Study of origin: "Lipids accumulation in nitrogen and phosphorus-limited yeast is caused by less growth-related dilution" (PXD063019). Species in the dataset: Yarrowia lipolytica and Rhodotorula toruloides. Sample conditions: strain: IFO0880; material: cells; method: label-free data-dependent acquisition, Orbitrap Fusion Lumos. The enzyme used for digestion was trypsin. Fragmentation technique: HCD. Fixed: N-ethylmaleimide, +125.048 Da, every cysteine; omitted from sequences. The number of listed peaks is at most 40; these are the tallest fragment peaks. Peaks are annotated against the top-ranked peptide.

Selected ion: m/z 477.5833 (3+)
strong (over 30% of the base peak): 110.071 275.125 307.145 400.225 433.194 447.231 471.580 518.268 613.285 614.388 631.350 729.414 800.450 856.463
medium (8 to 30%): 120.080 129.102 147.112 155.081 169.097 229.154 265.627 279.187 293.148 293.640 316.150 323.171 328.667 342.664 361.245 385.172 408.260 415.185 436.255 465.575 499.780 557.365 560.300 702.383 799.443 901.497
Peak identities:
y1: 147.112
y3: 361.245
y5: 557.365
y5++: 279.187
y6: 614.388
y7: 729.414
y8: 800.450
y9: 901.497
y10++: 499.780
b2: 275.125
b4: 433.194
b5++: 265.627
b6++: 316.150
y1-H2O: 129.102
b4-H2O: 415.185
b6-H2O: 613.285
b6-H2O++: 307.145
b7-H2O++: 342.664
precursor-H2O+++: 471.580
internal GP: 155.081
internal AP: 169.097
internal PTAD: 385.172
H immonium: 110.071
Potential peptides: {"HHSAPTADGPVTIK": "99%"}
Modified residues: none
Monoisotopic mass: 1429.7314 Da
Precursor mass error: -2.3 ppm
Share of listed intensity explained: 61%
Observed mass: 1429.728 Da
Residues the ladder does not order: S3-A4, P10-V11, T12-I13